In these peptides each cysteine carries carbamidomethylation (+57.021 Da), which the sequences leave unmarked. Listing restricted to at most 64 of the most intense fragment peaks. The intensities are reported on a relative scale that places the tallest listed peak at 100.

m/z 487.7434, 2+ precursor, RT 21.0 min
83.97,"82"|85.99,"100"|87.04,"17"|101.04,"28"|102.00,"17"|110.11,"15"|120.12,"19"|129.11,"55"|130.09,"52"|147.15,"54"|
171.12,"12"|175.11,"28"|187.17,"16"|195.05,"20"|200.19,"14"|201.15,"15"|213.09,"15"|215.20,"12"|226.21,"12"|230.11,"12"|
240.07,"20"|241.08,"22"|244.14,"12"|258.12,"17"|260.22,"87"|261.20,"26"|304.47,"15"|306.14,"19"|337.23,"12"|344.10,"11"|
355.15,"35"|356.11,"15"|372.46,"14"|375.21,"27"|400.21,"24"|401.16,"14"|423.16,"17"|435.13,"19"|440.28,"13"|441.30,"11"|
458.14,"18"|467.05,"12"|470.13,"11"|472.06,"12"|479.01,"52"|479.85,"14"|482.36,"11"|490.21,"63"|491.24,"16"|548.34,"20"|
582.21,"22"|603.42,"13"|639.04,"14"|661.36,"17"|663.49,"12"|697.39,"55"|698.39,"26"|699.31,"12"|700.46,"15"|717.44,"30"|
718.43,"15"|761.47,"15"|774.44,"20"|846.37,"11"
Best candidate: QENIDDLK - confident
Modifications: none; Chemical formula: C40H67N11O17; Theoretical neutral mass: 973.4716 Da; Intensity explained: 51%; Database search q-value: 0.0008; Source protein: PH domain-containing protein (TGME49_208340, S8GKP6); Location: 736-743; Neutral mass: 973.472 Da; Order taken from the database: none
Matched peaks: 147.15 y1; 260.22 y2; 375.21 y3; 490.21 y4; 603.42 y5; 717.44 y6; 846.37 y7; 258.12 b2; 129.11 y1-H2O; 240.07 b2-H2O; 241.08 b2-NH3; 355.15 b3-NH3; 582.21 b5-H2O; 697.39 b6-H2O; 101.04 a1; 230.11 a2; 344.10 a3; 479.01 p-H2O++; 85.99 imm(L/I); 491.24 y4 13C; 698.39 b6-H2O 13C; 718.43 y6 13C

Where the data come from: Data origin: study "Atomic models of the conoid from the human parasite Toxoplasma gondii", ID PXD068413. Taxonomy: Toxoplasma gondii. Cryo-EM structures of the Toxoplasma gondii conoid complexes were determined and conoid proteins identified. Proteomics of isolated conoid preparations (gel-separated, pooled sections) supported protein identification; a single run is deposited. Digestion was done with trypsin. Instrument = Orbitrap Eclipse. Fragment tolerance: 0.5 m/z.